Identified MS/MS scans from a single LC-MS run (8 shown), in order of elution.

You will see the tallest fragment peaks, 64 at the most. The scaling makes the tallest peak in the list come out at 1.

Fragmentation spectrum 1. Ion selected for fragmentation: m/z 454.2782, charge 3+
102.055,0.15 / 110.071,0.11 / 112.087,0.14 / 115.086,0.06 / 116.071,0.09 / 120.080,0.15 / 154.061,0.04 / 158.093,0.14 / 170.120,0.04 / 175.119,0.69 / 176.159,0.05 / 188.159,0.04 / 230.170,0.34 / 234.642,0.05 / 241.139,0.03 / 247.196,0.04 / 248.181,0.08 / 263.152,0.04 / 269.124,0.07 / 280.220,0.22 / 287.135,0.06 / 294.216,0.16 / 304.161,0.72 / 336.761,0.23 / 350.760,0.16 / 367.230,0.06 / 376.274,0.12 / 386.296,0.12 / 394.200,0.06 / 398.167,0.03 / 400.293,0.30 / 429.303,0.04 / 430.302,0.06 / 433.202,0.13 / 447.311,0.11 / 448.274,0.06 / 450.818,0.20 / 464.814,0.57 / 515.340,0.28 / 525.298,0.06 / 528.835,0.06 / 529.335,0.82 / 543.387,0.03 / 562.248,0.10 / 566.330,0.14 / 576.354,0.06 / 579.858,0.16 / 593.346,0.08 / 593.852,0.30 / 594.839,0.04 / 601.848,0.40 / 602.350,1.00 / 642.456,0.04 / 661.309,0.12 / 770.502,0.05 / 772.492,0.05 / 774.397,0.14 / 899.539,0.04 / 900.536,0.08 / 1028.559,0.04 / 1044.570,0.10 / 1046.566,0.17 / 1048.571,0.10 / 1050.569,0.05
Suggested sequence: [TMT6plex]-K[TMT6plex]IVEEER [0.99]
Molecular formula: C54[13C]8H107N13[15N]2O18 | Theoretical neutral mass: 1359.8128 Da | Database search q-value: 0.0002 | Protein match: Bromodomain adjacent to zinc finger domain protein 1A (BAZ1A, A0A8V0XR86) | Taxon: Gallus gallus | Stretches of unproven order: none
Peak identities:
102.055 imm E
112.087 imm R-NH3
158.093 y1-NH3
175.119 y1
230.170 whole tag
287.135 y2-NH3
294.216 b1(2+)
304.161 y2
350.760 b2(2+)
400.293 b3(2+)
433.202 y3
448.274 p-H2O(3+)
464.814 b4(2+)
529.335 b5(2+)
562.248 y4
593.852 b6(2+)
661.309 y5
774.397 y6

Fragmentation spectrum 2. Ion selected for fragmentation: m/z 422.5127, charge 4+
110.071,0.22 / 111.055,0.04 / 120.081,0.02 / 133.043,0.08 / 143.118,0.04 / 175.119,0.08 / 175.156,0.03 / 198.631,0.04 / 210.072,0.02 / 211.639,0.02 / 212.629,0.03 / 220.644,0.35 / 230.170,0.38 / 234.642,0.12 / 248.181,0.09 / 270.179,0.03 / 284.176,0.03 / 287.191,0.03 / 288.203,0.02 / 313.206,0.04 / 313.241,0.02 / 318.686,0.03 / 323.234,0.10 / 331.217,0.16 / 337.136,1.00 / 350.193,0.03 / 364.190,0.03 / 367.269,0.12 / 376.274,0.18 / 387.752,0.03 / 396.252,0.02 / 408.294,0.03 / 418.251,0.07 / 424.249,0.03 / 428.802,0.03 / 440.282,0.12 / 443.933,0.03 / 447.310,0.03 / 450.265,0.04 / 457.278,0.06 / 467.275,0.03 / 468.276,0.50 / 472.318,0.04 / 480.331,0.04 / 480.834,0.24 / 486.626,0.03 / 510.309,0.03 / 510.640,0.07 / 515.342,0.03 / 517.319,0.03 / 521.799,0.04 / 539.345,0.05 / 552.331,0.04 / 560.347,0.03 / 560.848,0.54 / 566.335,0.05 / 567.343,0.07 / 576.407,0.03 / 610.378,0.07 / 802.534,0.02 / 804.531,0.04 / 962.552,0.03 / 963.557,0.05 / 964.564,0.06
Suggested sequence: [TMT6plex]-THVC[Carbamidomethyl]NLK[TMT6plex]K[TMT6plex] [0.99]
Molecular formula: C66[13C]12H134N17[15N]3O18S | Theoretical neutral mass: 1686.0219 Da | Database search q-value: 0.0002 | Stretches of unproven order: N5-L6
Peak identities:
110.071 imm H
133.043 imm C(cam)
230.170 whole tag
234.642 b2(2+)
284.176 b3(2+)
331.217 b1
364.190 b4(2+)
367.269 y2(2+)
376.274 y1
418.251 p-NH3(4+)
440.282 a2
450.265 b2-H2O
468.276 b2
472.318 y4-NH3(2+)
480.834 y4(2+)
539.345 a3
552.331 y5-NH3(2+)
560.848 y5(2+)
567.343 b3
610.378 y6(2+)

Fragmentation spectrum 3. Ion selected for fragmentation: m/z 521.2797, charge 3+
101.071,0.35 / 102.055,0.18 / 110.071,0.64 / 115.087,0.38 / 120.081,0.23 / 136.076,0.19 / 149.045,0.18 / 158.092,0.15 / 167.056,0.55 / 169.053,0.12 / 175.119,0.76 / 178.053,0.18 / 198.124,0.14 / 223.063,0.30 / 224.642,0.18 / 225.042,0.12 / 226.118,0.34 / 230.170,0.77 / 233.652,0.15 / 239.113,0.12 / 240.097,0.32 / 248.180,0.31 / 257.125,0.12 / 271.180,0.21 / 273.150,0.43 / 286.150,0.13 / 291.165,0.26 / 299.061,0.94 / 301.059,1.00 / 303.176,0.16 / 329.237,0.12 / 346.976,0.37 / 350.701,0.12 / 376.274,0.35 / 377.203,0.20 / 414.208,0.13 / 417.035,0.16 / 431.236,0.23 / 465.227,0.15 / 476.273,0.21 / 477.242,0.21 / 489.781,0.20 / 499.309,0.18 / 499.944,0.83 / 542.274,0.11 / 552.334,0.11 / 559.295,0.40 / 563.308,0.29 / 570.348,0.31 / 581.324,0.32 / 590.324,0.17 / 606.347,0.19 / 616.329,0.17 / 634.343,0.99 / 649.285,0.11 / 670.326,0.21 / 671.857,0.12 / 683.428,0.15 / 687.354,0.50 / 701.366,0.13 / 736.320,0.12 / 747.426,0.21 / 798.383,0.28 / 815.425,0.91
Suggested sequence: [TMT6plex]-M[Oxidation]VSALQQQQQR [0.99]
Molecular formula: C61[13C]4H113N20[15N]O21S | Theoretical neutral mass: 1560.8245 Da | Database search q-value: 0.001 | Stretches of unproven order: none
Peak identities:
101.071 imm Q
158.092 y1-NH3
175.119 y1
230.170 whole tag
286.150 y2-NH3
303.176 y2
377.203 b1
414.208 y3-NH3
431.236 y3
476.273 b2
499.309 b3-CH4SO
559.295 y4
563.308 b3
570.348 b4-CH4SO
606.347 a4
616.329 b4-H2O
634.343 b4
670.326 y5-NH3
683.428 b5-CH4SO
687.354 y5
747.426 b5
798.383 y6-NH3

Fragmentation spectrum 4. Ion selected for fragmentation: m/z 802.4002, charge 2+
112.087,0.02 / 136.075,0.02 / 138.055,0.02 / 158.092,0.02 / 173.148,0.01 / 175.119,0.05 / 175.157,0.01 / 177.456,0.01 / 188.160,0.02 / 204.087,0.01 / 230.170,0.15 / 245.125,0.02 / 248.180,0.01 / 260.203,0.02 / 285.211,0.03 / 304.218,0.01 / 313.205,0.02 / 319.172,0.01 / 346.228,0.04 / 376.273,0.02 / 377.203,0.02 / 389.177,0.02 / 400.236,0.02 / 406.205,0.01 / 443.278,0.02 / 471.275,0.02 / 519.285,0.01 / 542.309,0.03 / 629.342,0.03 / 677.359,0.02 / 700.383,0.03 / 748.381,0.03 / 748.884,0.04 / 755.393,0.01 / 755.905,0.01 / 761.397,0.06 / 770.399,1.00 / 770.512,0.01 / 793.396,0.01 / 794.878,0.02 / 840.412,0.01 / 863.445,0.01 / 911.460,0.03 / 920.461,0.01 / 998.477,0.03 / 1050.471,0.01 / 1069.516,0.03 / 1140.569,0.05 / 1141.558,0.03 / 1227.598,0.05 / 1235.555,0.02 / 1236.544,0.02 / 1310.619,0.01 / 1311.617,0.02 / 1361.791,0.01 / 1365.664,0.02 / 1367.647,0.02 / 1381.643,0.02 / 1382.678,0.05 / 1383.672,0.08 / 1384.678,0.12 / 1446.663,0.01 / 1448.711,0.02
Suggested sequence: [TMT6plex]-M[Oxidation]SAASAYGTLSGSR [0.99]
Molecular formula: C63[13C]4H111N18[15N]O24S | Theoretical neutral mass: 1602.7875 Da | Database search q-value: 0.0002 | Protein match: Keratin, type II cytoskeletal 8 (KRT8, A0A8V0ZQC1) | Taxon: Gallus gallus | Stretches of unproven order: G8-T9, G12-S13
Peak identities:
112.087 imm R-NH3
136.075 imm Y
158.092 y1-NH3
175.119 y1
230.170 whole tag
245.125 y2-NH3
319.172 y3
377.203 b1
389.177 y4-NH3
400.236 b2-CH4SO
406.205 y4
471.275 b3-CH4SO
519.285 y5
542.309 b4-CH4SO
629.342 b5-CH4SO
677.359 y7
700.383 b6-CH4SO
770.399 p-CH4SO(2+)
793.396 p-H2O(2+)
840.412 y8
863.445 b7-CH4SO
911.460 y9
920.461 b8-CH4SO
998.477 y10
1069.516 y11
1140.569 y12
1227.598 y13

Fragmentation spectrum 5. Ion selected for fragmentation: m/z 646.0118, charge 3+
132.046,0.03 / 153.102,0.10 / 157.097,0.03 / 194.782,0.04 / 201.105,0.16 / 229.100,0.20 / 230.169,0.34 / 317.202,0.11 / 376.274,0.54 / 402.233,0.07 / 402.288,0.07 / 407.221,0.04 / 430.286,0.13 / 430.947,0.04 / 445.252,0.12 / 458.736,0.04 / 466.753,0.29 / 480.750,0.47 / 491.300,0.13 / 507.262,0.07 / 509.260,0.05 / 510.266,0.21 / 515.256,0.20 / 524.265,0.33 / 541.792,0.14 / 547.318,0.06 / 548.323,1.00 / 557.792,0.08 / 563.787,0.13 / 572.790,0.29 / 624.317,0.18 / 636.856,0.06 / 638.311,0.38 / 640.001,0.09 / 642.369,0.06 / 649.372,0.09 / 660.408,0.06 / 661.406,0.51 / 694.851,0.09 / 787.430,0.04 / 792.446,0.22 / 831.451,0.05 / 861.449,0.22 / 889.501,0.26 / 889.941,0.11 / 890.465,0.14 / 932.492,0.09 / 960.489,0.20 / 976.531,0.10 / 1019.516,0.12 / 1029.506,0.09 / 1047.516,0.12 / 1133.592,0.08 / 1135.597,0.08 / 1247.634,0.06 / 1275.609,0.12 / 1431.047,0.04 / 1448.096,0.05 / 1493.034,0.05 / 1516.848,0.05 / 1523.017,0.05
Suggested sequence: [TMT6plex]-REGTGTESPMIGDK[TMT6plex] [0.99]
Molecular formula: C75[13C]8H140N20[15N]2O28S | Theoretical neutral mass: 1935.0137 Da | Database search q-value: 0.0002 | Stretches of unproven order: R1-T6
Peak identities:
201.105 int. PM-CO
229.100 int. PM
230.169 whole tag
376.274 y1
407.221 b6-H2O(2+)
445.252 y6(2+)
480.750 b7(2+)
491.300 y2
515.256 b8-H2O(2+)
524.265 b8(2+)
548.323 y3
563.787 b9-H2O(2+)
572.790 b9(2+)
638.311 b10(2+)
640.001 p-H2O(3+)
661.406 y4
694.851 b11(2+)
792.446 y5
831.451 b6
889.501 y6
932.492 a7
960.489 b7
976.531 y7
1029.506 b8-H2O
1047.516 b8
1275.609 b10

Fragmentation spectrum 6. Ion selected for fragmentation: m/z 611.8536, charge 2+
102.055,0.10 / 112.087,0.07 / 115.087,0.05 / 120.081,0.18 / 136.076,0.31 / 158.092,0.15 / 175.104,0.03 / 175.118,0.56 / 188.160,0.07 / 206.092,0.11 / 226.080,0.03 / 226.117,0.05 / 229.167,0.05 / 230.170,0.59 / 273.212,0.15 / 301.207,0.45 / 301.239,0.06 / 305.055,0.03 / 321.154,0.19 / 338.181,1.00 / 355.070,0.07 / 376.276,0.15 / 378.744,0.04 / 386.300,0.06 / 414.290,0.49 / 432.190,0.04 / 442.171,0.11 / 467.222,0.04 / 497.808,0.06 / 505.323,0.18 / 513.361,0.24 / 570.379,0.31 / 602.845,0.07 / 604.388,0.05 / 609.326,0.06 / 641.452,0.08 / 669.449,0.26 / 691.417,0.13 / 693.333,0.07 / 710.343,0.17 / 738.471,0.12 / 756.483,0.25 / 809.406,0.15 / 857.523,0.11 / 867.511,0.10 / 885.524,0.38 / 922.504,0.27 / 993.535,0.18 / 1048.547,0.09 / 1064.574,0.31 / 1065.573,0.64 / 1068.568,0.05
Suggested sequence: [TMT6plex]-ALVGVSEYR [0.99]
Molecular formula: C52[13C]4H92N13[15N]O16 | Theoretical neutral mass: 1221.6920 Da | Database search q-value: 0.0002 | Protein match: Secretory phospholipase A2 receptor (PLA2R1, A0A8V0ZHQ7) | Taxon: Gallus gallus | Stretches of unproven order: none
Peak identities:
102.055 imm E
112.087 imm R-NH3
136.076 imm Y
158.092 y1-NH3
175.118 y1
230.170 whole tag
273.212 a1
301.207 b1
321.154 y2-NH3
338.181 y2
386.300 a2
414.290 b2
467.222 y3
513.361 b3
570.379 b4
602.845 p-H2O(2+)
641.452 a5
669.449 b5
710.343 y6
738.471 b6-H2O
756.483 b6
809.406 y7
857.523 a7
867.511 b7-H2O
885.524 b7
922.504 y8

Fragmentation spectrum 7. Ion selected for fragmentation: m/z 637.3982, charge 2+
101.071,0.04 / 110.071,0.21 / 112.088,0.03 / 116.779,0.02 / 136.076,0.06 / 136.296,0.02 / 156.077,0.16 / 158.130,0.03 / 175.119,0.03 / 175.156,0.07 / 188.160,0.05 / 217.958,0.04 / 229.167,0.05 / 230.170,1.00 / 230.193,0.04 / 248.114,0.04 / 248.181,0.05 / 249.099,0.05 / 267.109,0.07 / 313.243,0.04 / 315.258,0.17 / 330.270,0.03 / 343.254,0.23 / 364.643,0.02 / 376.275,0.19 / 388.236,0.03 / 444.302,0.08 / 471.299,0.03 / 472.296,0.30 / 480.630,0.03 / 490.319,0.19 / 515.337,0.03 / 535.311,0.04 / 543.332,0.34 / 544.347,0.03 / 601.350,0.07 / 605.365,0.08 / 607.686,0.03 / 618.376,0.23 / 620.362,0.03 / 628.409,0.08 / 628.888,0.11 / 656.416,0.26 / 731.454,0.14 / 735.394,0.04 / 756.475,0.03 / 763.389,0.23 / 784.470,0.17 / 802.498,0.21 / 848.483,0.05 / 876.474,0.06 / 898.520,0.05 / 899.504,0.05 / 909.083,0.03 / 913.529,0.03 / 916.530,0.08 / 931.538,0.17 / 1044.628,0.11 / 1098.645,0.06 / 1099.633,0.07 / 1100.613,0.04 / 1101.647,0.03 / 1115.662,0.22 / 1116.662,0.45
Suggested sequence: [TMT6plex]-LEAIQNK[TMT6plex] [0.99]
Molecular formula: C51[13C]8H102N12[15N]2O16 | Theoretical neutral mass: 1272.7807 Da | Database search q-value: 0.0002 | Protein match: DnaJ homolog subfamily C member 10 (DNAJC10, A0A8V0ZPK3) | Taxon: Gallus gallus | Stretches of unproven order: none
Peak identities:
101.071 imm Q
230.170 whole tag
315.258 a1
343.254 b1
376.275 y1
444.302 a2
472.296 b2
490.319 y2
515.337 a3
543.332 b3
601.350 y3-NH3
618.376 y3
628.888 p-NH3(2+)
656.416 b4
731.454 y4
756.475 a5
784.470 b5
802.498 y5
898.520 b6
913.529 y6-H2O
931.538 y6

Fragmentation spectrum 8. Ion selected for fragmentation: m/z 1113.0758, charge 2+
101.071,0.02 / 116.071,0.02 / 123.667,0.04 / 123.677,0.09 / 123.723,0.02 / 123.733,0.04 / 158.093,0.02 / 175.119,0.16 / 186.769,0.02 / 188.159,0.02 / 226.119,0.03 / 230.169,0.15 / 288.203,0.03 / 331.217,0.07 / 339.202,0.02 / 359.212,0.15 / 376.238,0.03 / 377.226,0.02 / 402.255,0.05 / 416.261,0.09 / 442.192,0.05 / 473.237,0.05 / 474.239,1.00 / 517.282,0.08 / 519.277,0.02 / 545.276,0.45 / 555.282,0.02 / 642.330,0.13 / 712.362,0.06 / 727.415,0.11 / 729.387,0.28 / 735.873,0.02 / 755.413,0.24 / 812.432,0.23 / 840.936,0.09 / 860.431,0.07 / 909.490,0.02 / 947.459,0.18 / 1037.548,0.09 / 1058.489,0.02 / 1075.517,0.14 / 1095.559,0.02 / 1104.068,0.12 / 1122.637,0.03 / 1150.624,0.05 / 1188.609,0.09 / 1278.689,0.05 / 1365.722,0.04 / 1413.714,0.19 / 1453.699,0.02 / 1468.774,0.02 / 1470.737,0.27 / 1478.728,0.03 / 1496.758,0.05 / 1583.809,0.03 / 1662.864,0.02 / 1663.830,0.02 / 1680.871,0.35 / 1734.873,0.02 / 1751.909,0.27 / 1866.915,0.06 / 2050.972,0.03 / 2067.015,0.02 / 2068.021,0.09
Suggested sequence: [TMT6plex]-EDAPLGPQLQSMPSEQIR [0.99]
Molecular formula: C92[13C]4H158N25[15N]O32S | Theoretical neutral mass: 2224.1361 Da | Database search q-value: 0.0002 | Protein match: Eukaryotic translation initiation factor 3 subunit A (EIF3A, A0A8V0XE72) | Taxon: Gallus gallus | Stretches of unproven order: P13-E15
Peak identities:
101.071 imm Q
158.093 y1-NH3
175.119 y1
226.119 int. PQ
230.169 whole tag
288.203 y2
331.217 a1
339.202 int. PQL
359.212 b1
416.261 y3
442.192 int. PSEQ
474.239 b2
517.282 a3
545.276 b3
642.330 b4
712.362 y6-NH3
727.415 a5
729.387 y6
735.873 y13(2+)
755.413 b5
812.432 b6
840.936 y15(2+)
860.431 y7
909.490 b7
947.459 y8
1037.548 b8
1058.489 y9-NH3
1075.517 y9
1104.068 p-H2O(2+)
1122.637 a9
1150.624 b9
1188.609 y10
1278.689 b10
1365.722 b11
1413.714 y12
1453.699 y13-NH3
1468.774 a12
1470.737 y13
1496.758 b12
1583.809 y14
1663.830 b14-NH3
1734.873 y16-NH3
1751.909 y16

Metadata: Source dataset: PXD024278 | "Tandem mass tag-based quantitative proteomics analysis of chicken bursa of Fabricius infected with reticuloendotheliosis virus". The sample was sourced from Gallus gallus. Experimental condition: strain: specific-pathogen-free chicken; material: bursa of Fabricius; fraction: 5. Peptides were generated by digestion with trypsin. Tandem mass spectra were obtained on Q Exactive Plus by means of HCD fragmentation.